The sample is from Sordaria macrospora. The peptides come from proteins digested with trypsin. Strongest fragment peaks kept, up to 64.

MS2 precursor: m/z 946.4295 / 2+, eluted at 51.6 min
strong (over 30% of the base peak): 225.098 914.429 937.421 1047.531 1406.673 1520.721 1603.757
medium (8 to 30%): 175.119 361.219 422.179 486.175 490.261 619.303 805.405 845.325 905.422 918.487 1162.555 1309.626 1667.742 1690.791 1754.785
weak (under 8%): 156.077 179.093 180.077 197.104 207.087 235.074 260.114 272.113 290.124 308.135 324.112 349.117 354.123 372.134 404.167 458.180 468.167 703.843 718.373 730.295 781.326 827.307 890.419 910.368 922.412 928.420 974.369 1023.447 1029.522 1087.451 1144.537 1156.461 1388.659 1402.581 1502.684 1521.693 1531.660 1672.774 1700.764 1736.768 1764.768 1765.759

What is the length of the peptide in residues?
16 residues.

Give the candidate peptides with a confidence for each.
HSM[Oxidation]NPFDELSVEESVR 99%

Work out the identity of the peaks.
175.119: y1; 197.104: a2; 207.087: b2-H2O; 225.098: b2; 235.074: int. SM[Oxidation]; 308.135: b3-CH4SO; 349.117: int. SM[Oxidation]N; 354.123: b3-H2O; 361.219: y3; 372.134: b3; 422.179: b4-CH4SO; 458.180: a4; 468.167: b4-H2O; 486.175: b4; 490.261: y4; 619.303: y5; 703.843: y12++; 718.373: y6; 730.295: b6; 781.326: b7-CH4SO; 805.405: y7; 827.307: b7-H2O; 845.325: b7; 910.368: b8-CH4SO; 914.429: parent-CH4SO++; 918.487: y8; 937.421: parent-H2O++; 974.369: b8; 1023.447: b9-CH4SO; 1029.522: y9-H2O; 1047.531: y9; 1087.451: b9; 1144.537: y10-H2O; 1156.461: b10-H2O; 1162.555: y10; 1309.626: y11; 1388.659: y12-H2O; 1402.581: b12; 1406.673: y12; 1520.721: y13; 1603.757: y14-CH4SO; 1667.742: y14; 1690.791: y15-CH4SO; 1736.768: y15-H2O; 1754.785: y15

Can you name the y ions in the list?
y1, y3, y4, y5, y6, y7, y8, y9, y10, y11, y12, y13, y14 and y15.

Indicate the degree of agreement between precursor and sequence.
Calc. m/z 946.4282, error +1.4 ppm.

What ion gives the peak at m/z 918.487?
At m/z 918.487: y8, corresponding to the last 8 residues (LSVEESVR), charge 1+.